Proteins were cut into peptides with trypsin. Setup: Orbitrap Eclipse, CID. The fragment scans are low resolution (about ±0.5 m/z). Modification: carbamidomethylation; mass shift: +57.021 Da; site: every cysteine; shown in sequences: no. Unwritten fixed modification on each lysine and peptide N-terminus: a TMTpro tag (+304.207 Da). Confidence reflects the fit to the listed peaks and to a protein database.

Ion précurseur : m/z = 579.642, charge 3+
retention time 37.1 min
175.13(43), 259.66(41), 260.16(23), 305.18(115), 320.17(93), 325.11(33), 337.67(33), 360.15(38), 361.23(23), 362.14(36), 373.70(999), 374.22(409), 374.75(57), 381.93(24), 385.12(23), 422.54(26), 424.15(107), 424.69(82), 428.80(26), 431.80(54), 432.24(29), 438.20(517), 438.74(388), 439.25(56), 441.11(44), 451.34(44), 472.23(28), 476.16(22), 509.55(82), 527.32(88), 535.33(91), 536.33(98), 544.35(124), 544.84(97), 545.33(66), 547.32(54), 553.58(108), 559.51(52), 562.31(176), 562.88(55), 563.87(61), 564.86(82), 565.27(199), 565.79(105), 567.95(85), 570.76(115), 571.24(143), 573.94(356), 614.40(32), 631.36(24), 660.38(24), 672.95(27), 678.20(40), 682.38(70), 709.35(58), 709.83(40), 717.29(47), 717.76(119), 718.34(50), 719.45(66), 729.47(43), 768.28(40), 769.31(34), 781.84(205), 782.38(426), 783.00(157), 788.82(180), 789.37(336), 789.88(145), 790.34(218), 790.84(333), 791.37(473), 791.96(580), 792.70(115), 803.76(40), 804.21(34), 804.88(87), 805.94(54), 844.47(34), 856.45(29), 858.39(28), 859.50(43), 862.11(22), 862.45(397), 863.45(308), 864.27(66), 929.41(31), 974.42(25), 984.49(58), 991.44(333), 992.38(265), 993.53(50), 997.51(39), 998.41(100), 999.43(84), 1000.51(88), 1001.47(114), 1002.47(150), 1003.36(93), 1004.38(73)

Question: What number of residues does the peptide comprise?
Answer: 13 residues in total.

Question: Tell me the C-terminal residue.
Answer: R, that is, arginine.

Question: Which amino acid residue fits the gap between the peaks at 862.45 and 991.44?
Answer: They sit 128.99 apart, and that matches glutamate (E) (residue mass 129.04).

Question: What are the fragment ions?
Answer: y1 175.13, b1 362.14, b4²⁺ 373.70, y8²⁺ 431.80, b5²⁺ 438.20, y4 476.16, y10²⁺ 553.58, p-H2O³⁺ 573.94, b3-NH3 614.40, y6 678.20, b11²⁺ 717.76, b4-NH3 729.47, b12²⁺ 782.38, y8 862.45, y9 991.44, y9 isotope 992.38

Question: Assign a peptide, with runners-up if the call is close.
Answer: GRLDEPSTTTAER, 0.99

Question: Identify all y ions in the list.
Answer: y1, y4, y6, y8, y9 and y10.

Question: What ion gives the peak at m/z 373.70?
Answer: m/z 373.70 is b4²⁺: the first 4 residues (GRLD), charge 2+.

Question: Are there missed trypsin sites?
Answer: The missed-cleavage count is 1, with no cut after R2.

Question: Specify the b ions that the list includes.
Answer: b1, b4, b5, b11 and b12.